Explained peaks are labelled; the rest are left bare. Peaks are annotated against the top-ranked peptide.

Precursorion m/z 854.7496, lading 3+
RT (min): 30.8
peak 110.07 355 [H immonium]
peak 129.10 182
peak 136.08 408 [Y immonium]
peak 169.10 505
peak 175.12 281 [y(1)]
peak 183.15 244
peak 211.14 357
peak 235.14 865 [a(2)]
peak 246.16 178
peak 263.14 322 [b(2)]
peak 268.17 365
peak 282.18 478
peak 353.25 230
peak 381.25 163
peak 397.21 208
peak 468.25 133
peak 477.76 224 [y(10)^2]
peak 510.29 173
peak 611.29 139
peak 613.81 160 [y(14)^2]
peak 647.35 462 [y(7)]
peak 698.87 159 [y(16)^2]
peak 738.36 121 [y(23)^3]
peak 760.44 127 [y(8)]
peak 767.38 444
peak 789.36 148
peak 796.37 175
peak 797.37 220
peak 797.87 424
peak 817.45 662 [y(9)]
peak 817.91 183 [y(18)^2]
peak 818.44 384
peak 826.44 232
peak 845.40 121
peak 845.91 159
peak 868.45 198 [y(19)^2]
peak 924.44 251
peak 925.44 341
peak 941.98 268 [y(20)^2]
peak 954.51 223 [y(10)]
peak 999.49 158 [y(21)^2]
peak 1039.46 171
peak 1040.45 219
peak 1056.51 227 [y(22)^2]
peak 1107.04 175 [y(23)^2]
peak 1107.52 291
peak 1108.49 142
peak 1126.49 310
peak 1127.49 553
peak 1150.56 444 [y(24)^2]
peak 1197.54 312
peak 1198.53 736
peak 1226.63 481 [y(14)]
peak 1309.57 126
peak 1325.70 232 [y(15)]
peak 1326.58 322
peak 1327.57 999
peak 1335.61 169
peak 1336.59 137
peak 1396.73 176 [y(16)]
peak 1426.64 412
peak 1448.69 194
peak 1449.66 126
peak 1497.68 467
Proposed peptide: VYSTNDFTTHAVGGSAHGIGGTLGSR [99%]
Protein: Desmocollin-2 (DSC2, P33545)
Location: 701-726
Order not shown by the fragments: V1-Y2, T9-H10, G13-A16, G20-S25

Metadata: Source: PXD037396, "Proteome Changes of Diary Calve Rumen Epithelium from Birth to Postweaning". The origin of the sample is Bos taurus. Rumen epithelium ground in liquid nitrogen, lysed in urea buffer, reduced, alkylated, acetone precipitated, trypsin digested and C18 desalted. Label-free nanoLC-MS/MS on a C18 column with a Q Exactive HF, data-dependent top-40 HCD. Recorded for this sample: strain: Holstein; material: rumen epithelium. The proteins underwent trypsin digestion. For these measurements the instrument was Q Exactive HF and fragmentation was done by HCD.